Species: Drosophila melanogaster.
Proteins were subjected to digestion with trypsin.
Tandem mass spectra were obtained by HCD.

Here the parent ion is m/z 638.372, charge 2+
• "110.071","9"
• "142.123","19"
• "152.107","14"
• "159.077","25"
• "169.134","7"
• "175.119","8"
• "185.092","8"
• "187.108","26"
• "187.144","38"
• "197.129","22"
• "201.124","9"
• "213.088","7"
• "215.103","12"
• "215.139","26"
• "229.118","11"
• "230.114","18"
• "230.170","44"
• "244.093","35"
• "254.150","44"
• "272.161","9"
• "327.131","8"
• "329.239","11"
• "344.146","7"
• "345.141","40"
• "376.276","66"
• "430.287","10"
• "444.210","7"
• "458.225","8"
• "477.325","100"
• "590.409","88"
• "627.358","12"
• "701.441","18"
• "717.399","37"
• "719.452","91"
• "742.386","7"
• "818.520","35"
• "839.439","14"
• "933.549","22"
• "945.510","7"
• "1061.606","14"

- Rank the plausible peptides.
  LTGADVELTK[TMT6plex], 0.99

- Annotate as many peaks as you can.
  int. TG at 159.08, int. DV-CO at 187.11, a2 at 187.14, b2-H2O at 197.13, int. VE-CO at 201.12, int. DV at 215.10, b2 at 215.14, int. VE at 229.12, int. TGA at 230.11, cleaved tag at 230.17, int. GAD at 244.09, b3-H2O at 254.15, b3 at 272.16, int. DVE at 344.15, int. TGAD at 345.14, y1 at 376.28, b5 at 458.23, y2 at 477.33, y3 at 590.41, y4-H2O at 701.44, y4 at 719.45, y5 at 818.52, y6 at 933.55, y8 at 1061.61

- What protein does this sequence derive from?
  CG6459 protein (CG6459, A0APE4), residues 104 to 113 (shared; other genes: 1).

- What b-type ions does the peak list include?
  b2, b3 and b5.

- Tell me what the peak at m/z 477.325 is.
  Peak at m/z 477.325, assigned y2: the last 2 residues (TK), charge 1+.